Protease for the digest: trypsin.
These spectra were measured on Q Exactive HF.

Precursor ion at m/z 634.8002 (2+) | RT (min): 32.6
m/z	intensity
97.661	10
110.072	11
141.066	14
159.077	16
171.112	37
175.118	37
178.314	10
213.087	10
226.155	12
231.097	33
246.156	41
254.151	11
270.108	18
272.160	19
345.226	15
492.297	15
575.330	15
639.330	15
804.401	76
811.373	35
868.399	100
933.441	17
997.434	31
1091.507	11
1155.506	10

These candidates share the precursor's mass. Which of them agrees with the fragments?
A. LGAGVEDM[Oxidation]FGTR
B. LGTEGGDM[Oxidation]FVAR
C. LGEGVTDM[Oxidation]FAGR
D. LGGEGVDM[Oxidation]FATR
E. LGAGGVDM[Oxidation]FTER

B, LGTEGGDM[Oxidation]FVAR.

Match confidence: high, 99%
Matched peaks:
int GT-H2O	141.07
int GT	159.08
b2	171.11
y1	175.12
int TE-H2O	213.09
int TE	231.10
y2	246.16
b3-H2O	254.15
b3	272.16
y3	345.23
y4	492.30
y5-CH4SO	575.33
y5	639.33
y8-CH4SO	804.40
y7	811.37
y8	868.40
y9-CH4SO	933.44
y9	997.43
y11-CH4SO	1091.51
y11	1155.51